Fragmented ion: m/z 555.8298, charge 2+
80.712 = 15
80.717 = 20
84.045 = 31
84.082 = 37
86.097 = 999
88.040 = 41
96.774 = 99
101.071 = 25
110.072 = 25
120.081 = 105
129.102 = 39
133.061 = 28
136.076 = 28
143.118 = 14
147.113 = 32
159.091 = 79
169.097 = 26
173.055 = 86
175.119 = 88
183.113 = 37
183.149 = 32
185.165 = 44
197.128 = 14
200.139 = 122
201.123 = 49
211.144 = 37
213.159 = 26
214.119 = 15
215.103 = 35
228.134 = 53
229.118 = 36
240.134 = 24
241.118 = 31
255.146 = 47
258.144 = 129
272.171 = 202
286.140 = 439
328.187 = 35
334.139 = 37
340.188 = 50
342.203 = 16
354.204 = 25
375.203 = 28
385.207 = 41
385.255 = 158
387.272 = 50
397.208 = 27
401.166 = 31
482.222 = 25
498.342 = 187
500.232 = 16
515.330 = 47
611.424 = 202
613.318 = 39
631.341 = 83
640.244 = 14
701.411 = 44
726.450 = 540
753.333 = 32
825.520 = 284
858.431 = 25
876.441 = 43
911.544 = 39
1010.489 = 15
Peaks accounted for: 86.097 L/I immonium | 88.040 a1 | 173.055 b2 | 175.119 y1 | 183.149 internal-IP-CO | 185.165 internal-LV-CO | 201.123 internal-DL-CO | 211.144 internal-IP | 213.159 internal-LV | 215.103 internal-VD | 229.118 internal-DL | 255.146 y2-NH3 | 258.144 a3 | 272.171 y2 | 286.140 b3 | 328.187 internal-LVD | 342.203 internal-DLI | 385.207 b4 | 385.255 y3 | 482.222 b5-H2O | 498.342 y4 | 500.232 b5 | 611.424 y5 | 613.318 b6 | 726.450 y6 | 825.520 y7
Peptide matches:
* DGLVDLIIPR (possible)
* DGIVDLIIPR (possible)

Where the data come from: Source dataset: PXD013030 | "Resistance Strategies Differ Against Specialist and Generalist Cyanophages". Sample details: organism: Synechococcus; treatment: cyanophage infection. Peptides were produced with trypsin as the protease. Mass spectrometer: Q Exactive. Fragmentation method: HCD.